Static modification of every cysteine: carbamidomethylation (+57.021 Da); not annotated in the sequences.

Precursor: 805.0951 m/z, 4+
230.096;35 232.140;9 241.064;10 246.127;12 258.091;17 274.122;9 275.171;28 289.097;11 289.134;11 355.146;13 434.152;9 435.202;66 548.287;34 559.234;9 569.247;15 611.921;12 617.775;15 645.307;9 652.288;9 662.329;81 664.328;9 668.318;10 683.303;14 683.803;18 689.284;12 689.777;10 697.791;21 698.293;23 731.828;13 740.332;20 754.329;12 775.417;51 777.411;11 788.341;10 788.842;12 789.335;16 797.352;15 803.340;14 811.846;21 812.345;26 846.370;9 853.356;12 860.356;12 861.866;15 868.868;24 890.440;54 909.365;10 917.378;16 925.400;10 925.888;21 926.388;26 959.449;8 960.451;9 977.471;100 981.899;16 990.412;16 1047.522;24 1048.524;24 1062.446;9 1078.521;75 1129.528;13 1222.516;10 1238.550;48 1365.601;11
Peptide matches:
- CPPGFTQHHTACIDNNECTSDINLCGAK - confident
Theoretical neutral mass: 3216.3481 Da | Mass error: +1.0 ppm | Bonds covered: 20 of 27 | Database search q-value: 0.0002 | Stretches of unproven order: C1-P2, G4-F5, T6-Q7, H9-A11, G26-K28
Marked peaks: y3+ at 275.171 | y4+ at 435.202 | y5+ at 548.287 | y6+ at 662.329 | y7+ at 775.417 | y8+ at 890.440 | y9+ at 977.471 | y10+ at 1078.521 | y11+ at 1238.550 | b2+ at 258.091 | b3+ at 355.146 | b5+ at 559.234 | b7+ at 788.341 | b8+ at 925.400 | b11++ at 617.775 | b12++ at 697.791 | b13++ at 754.329 | b14++ at 811.846 | b15++ at 868.868 | b16++ at 925.888 | b17++ at 990.412 | y6-NH3+ at 645.307 | y9-NH3+ at 960.451 | y14-H2O++ at 789.335 | b12-NH3++ at 689.284 | b14-NH3++ at 803.340 | b15-NH3++ at 860.356 | b16-NH3++ at 917.378 | b17-NH3++ at 981.899 | a2+ at 230.096 | internal-CI-CO at 246.127 | internal-CI at 274.122 | internal-CGA at 289.097 | internal-PGFTQH at 668.318 | b12++ isotope at 698.293 | b14++ isotope at 812.345 | b16++ isotope at 926.388

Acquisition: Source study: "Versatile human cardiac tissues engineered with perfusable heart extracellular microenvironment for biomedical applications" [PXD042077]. This one is from Sus scrofa domesticus. Conditions of this sample: material: decellularized heart extracellular matrix hydrogel. The protein sample was treated with trypsin for digestion. Fragmentation: HCD; instrument: Q Exactive HF.